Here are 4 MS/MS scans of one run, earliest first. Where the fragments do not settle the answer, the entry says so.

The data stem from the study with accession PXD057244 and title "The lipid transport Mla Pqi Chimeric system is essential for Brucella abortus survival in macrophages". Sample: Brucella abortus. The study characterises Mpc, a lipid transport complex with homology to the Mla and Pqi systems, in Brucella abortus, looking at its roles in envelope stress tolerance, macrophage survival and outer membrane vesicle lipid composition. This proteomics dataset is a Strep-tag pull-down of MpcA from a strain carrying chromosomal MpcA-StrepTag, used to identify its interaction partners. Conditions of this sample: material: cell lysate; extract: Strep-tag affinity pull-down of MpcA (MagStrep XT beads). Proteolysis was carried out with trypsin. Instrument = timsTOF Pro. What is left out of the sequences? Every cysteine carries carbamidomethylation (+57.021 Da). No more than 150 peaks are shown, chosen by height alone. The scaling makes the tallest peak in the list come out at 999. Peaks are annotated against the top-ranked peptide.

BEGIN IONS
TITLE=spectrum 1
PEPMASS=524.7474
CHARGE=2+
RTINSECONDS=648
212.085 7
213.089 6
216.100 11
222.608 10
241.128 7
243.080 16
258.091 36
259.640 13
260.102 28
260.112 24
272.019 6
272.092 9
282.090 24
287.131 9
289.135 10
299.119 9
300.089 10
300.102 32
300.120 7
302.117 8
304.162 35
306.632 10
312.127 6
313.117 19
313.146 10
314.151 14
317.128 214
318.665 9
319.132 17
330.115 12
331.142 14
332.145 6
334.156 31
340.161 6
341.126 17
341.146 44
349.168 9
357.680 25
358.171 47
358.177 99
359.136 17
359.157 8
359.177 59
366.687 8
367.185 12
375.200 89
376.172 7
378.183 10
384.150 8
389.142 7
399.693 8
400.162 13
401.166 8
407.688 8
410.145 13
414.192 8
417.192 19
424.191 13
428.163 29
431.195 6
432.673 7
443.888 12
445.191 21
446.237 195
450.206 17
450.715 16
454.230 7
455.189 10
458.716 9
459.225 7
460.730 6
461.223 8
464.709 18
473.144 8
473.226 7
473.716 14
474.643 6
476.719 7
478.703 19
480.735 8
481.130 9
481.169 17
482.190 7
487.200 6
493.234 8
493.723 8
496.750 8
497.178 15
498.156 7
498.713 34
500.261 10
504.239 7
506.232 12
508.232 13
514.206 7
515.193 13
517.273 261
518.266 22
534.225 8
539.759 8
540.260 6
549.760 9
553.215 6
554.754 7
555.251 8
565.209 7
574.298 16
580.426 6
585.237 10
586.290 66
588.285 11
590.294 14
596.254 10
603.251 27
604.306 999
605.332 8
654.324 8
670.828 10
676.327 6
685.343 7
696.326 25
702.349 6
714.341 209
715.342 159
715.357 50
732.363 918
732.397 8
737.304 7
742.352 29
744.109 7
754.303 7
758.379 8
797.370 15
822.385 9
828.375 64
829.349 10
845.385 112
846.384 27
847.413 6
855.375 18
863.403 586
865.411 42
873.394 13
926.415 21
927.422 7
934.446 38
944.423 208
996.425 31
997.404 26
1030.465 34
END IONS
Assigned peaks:
| m/z | ion |
|---|---|
| 304.162 | y2 |
| 375.200 | y3 |
| 446.237 | y4 |
| 517.273 | y5 |
| 604.306 | y6 |
| 732.363 | y7 |
| 366.687 | y7(2+) |
| 863.403 | y8 |
| 934.446 | y9 |
| 317.128 | b3 |
| 445.191 | b4 |
| 603.251 | b6 |
| 287.131 | y2-NH3 |
| 358.171 | y3-NH3 |
| 586.290 | y6-H2O |
| 357.680 | y7-H2O(2+) |
| 845.385 | y8-H2O |
| 458.716 | y9-H2O(2+) |
| 299.119 | b3-H2O |
| 300.102 | b3-NH3 |
| 428.163 | b4-NH3 |
| 514.206 | b5-H2O |
| 515.193 | b5-NH3 |
| 289.135 | a3 |
| 417.192 | a4 |
| 216.100 | internal QS |
| 331.142 | internal AMQ |
| 332.145 | internal AMQ+i |
| 846.384 | y8-H2O+i |
ID: NAMQSAAAER
Posterior probability: 99%
Calculated mass: 1047.4767 Da | Explained intensity: 63% | Bonds covered: 8 of 9 | From protein: Dcp, peptidyl-dipeptidase Dcp (dcp, Q578Z9) | Order not shown by the fragments: E9-R10

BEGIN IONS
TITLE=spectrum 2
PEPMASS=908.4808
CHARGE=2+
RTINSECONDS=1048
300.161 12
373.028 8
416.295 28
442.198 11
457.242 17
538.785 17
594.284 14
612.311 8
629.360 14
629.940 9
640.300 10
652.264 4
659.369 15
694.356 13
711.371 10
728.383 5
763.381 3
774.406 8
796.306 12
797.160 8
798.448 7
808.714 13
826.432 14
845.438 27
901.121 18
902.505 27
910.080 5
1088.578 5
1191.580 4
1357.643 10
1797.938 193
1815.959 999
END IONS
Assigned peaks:
| m/z | ion |
|---|---|
| 416.295 | y3 |
| 902.505 | y9 |
| 1088.578 | y11 |
| 728.383 | b7 |
| 711.371 | b7-NH3 |
| 826.432 | b17-H2O(2+) |
| 1815.959 | p |
ID: QLSGDKVGEAAASGELRK
Posterior probability: 60%

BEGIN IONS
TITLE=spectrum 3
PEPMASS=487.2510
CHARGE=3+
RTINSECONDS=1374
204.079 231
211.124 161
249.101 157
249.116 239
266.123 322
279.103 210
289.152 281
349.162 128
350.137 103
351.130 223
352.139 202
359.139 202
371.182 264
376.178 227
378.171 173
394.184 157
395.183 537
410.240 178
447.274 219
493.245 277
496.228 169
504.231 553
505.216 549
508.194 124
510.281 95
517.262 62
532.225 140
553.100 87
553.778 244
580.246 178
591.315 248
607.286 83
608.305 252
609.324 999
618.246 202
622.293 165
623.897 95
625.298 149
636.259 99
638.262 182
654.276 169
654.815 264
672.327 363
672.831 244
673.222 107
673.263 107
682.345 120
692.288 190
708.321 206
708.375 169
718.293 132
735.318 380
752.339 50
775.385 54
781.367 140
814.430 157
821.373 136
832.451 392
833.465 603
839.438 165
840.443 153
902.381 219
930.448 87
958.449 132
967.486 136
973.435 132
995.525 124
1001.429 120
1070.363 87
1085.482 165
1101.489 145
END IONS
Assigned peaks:
| m/z | ion |
|---|---|
| 609.324 | y5 |
| 708.375 | y6 |
| 839.438 | y7 |
| 967.486 | y8 |
| 493.245 | b4 |
| 752.339 | b6 |
| 591.315 | y5-H2O |
| 608.305 | y10-NH3(2+) |
| 672.327 | y11-NH3(2+) |
| 735.318 | b6-NH3 |
| 672.831 | y11-NH3(2+)+i |
| 840.443 | y7+i |
ID: VQQHQMVYDALK
Posterior probability: 90%
Calculated mass: 1458.7289 Da | Explained intensity: 23% | Bonds covered: 4 of 11 | From protein: BolA-related protein (BruAb1_0849, Q57DR9) | Order not shown by the fragments: V1-H4, Y8-K12

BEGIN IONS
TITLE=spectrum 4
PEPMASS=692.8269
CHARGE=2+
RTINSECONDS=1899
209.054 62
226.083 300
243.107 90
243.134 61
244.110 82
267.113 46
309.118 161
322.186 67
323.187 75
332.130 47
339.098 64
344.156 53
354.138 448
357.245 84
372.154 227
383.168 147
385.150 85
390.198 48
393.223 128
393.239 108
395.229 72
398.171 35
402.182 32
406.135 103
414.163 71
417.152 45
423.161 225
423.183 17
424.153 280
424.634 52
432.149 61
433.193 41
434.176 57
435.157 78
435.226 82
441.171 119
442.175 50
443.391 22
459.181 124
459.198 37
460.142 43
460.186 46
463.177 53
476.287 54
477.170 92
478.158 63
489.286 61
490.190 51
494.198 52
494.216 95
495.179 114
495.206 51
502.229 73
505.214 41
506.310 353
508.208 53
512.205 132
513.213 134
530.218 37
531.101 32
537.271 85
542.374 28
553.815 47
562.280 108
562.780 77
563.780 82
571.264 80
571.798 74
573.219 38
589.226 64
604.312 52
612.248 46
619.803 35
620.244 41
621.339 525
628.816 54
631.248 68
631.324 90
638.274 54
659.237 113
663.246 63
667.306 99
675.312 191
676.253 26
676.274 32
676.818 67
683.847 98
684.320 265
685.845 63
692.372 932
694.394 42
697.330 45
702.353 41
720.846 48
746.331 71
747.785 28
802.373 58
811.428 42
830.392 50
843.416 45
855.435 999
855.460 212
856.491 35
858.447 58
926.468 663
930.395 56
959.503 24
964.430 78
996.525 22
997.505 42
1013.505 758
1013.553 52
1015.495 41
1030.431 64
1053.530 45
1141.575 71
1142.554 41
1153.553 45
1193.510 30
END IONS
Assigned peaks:
| m/z | ion |
|---|---|
| 322.186 | y2 |
| 393.223 | y3 |
| 506.310 | y4 |
| 621.339 | y5 |
| 855.435 | y7 |
| 926.468 | y8 |
| 1013.505 | y9 |
| 1141.575 | y10 |
| 372.154 | b3 |
| 459.181 | b4 |
| 530.218 | b5 |
| 489.286 | y4-NH3 |
| 604.312 | y5-NH3 |
| 562.280 | y10-H2O(2+) |
| 619.803 | y11-NH3(2+) |
| 226.083 | b2-H2O |
| 354.138 | b3-H2O |
| 441.171 | b4-H2O |
| 512.205 | b5-H2O |
| 676.253 | b6-NH3 |
| 1193.510 | b11-NH3 |
| 344.156 | a3 |
| 502.229 | a5 |
| 684.320 | p-NH3(2+) |
| 243.107 | internal NQ |
| 442.175 | b4-H2O+i |
| 460.186 | b4+i |
| 562.780 | y10-H2O(2+)+i |
ID: ENQSAYADIAFR
Posterior probability: 99%
Calculated mass: 1383.6419 Da | Explained intensity: 45% | Bonds covered: 8 of 11 | From protein: Vitamin B12-dependent ribonucleotide reductase (BruAb1_1048, Q57D87) | Order not shown by the fragments: E1-N2, Y6-A7, F11-R12